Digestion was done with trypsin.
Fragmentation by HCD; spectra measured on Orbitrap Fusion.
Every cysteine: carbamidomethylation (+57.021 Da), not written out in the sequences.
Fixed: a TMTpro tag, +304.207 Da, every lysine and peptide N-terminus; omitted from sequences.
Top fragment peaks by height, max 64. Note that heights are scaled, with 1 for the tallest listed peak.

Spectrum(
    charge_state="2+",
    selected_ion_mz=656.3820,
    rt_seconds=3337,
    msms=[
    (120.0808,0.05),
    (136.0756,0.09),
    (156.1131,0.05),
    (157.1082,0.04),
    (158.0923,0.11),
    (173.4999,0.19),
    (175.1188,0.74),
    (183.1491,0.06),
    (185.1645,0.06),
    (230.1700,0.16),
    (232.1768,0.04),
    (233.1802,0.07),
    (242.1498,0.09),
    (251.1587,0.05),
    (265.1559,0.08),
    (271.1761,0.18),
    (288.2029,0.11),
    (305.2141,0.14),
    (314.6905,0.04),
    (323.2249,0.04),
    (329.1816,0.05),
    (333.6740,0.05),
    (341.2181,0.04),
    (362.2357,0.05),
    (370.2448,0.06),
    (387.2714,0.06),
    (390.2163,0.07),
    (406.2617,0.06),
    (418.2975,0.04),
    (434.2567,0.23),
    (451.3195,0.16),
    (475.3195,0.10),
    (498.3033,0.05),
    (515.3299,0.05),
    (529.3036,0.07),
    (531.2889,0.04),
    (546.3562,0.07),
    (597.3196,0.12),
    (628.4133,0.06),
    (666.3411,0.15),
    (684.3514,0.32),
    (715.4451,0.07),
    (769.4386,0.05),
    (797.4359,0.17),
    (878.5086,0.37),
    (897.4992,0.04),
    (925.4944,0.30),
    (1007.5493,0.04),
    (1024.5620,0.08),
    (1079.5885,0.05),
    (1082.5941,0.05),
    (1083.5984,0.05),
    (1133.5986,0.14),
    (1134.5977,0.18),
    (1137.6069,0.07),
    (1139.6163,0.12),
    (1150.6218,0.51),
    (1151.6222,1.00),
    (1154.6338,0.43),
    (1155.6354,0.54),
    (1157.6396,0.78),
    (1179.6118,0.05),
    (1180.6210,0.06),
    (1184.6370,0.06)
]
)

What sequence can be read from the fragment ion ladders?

The precursor ion at m/z 656.3820 carries charge 2+, so its neutral mass is 1310.749 Da.

The y series goes from the C-terminus, and its starting value is water plus a proton (19.018):
y1 175.1188: +156.1010 = R
y2 288.2029: +113.0841 = L/I
y3 387.2714: +99.0685 = V
y4 515.3299: +128.0585 = Q
y5 628.4133: +113.0834 = L/I
y6 715.4451: +87.0318 = S
y7 878.5086: +163.0635 = Y
Last y ion to whole peptide (MH+): 433.25 = E with the terminal +304.21

b series read N-terminus first; origin at a proton (1.007):
b1 434.2567: +433.2494 = E with the terminal +304.21
b2 597.3196: +163.0629 = Y
b3 684.3514: +87.0318 = S
b4 797.4359: +113.0845 = L/I
b5 925.4944: +128.0585 = Q
b6 1024.5620: +99.0676 = V
Mass difference, last b ion to MH+ minus H2O: 269.18 = tentatively L/I + R, order unknown

The matching sequence is EYSLQVLR, which has a calculated mass of 1310.752 Da. Caveat: nothing in these steps tells L from I.

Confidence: 99%
Interpreted peaks:
ion	m/z
imm Y	136.0756
y1-H2O	157.1082
y1-NH3	158.0923
y1	175.1188
y2-NH3	271.1761
y2	288.2029
whole tag	305.2141
SLQ internal	329.1816
LQV internal	341.2181
y3-NH3	370.2448
y3	387.2714
a1	406.2617
b1	434.2567
y4-NH3	498.3033
y4	515.3299
b2	597.3196
y5	628.4133
b3-H2O	666.3411
b3	684.3514
y6	715.4451
a4	769.4386
b4	797.4359
y7	878.5086
a5	897.4992
b5	925.4944
b6	1024.5620